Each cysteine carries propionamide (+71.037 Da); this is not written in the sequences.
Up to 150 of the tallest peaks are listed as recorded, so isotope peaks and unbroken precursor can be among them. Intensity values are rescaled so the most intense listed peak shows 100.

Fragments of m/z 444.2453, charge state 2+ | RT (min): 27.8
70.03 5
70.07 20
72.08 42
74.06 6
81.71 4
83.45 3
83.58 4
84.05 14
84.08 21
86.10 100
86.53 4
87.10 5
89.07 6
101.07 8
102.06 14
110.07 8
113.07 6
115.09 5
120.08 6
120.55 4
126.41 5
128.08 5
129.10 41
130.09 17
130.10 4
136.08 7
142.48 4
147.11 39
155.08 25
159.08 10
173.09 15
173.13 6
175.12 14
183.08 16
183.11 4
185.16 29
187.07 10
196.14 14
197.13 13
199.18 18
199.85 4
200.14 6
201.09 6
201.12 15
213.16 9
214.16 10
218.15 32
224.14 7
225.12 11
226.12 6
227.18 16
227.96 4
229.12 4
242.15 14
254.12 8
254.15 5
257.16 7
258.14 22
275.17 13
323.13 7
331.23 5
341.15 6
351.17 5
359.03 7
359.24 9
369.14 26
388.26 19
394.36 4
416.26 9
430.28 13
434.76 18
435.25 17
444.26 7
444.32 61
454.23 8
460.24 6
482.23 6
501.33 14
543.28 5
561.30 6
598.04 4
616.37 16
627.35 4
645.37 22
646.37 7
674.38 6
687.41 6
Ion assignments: y1 +K 147.11 | y2 +Q 275.17 | y3 +I 388.26 | y4 +I 501.33 | y5 +D 616.37 | y6 +A 687.41 | b2 +EA 201.09 | y1-H2O 129.10 | y1-NH3 130.09 | y2-H2O 257.16 | y2-NH3 258.14 | b2-H2O 183.08 | b3-H2O 254.12 | b4-H2O 369.14 | b5-H2O 482.23 | a1 102.06 | a2 173.09 | imm(E-H2O) 84.05 | imm(K-NH3) 84.08 | imm(L/I) 86.10 | imm(Q) 101.07 | imm(L/I) M+1 87.10
Suggested sequence: EAADIIQK
Confidence in the match: 99%
Mods: none
Molecular formula: C38H66N10O14
Precursor mass error: +0.1 ppm
Bond coverage: 6 of 7
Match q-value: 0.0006
From protein: Exocyst complex component 5 (EXOC5, F1MC71)
Measured neutral mass: 886.476 Da

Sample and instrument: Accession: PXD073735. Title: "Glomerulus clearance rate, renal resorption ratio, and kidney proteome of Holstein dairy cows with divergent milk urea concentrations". The sample is from Bos taurus. Sample conditions: strain: German Holstein; material: kidney cortex and medulla; medium: total mixed ration, 15% crude protein. Proteins were proteolysed with trypsin. What were the spectra measured on? Q Exactive HF.